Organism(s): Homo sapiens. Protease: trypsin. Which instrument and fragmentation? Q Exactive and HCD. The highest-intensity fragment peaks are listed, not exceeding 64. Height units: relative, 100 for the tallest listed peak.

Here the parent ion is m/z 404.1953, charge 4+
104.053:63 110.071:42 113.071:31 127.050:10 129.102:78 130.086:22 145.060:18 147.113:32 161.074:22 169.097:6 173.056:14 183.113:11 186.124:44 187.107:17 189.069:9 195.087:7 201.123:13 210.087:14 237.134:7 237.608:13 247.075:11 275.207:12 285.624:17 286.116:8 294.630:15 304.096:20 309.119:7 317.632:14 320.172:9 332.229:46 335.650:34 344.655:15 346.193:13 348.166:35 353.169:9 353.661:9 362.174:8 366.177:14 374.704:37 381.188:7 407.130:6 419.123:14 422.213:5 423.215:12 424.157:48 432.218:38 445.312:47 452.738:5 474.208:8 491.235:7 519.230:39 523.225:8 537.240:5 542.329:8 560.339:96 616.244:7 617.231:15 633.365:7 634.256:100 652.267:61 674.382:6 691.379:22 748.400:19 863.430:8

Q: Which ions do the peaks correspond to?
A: 147.113 [y1+]; 275.207 [y2+]; 332.229 [y3+]; 445.312 [y4+]; 560.339 [y5+]; 691.379 [y6+]; 346.193 [y6++]; 748.400 [y7+]; 374.704 [y7++]; 863.430 [y8+]; 432.218 [y8++]; 366.177 [b3+]; 537.240 [b5+]; 652.267 [b6+]; 129.102 [y1-H2O+]; 130.086 [y1-NH3+]; 542.329 [y5-H2O+]; 423.215 [y8-H2O++]; 348.166 [b3-H2O+]; 519.230 [b5-H2O+]; 634.256 [b6-H2O+]; 317.632 [b6-H2O++]; 201.123 [a2+]; 145.060 [int(DG-CO)]; 161.074 [int(GM-CO)]; 173.056 [int(DG)]; 186.124 [int(GK)]; 189.069 [int(GM)]; 195.087 [int(HG)]; 237.134 [int(VH)]; 247.075 [int(MD)]; 304.096 [int(DGM)]; 419.123 [int(DGMD)]; 424.157 [int(HGND)]; 104.053 [immonium M]; 110.071 [immonium H]

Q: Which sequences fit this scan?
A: EVHGNDVDGMDLGKK
Confidence: near certain

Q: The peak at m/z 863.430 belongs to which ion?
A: m/z 863.430 is due to y8+, that is, the last 8 residues (DGMDLGKK), charge 1+.

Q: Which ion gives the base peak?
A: The peak at m/z 634.256 belongs to b6-H2O+, i.e. the first 6 residues (EVHGND), charge 1+ after loss of water.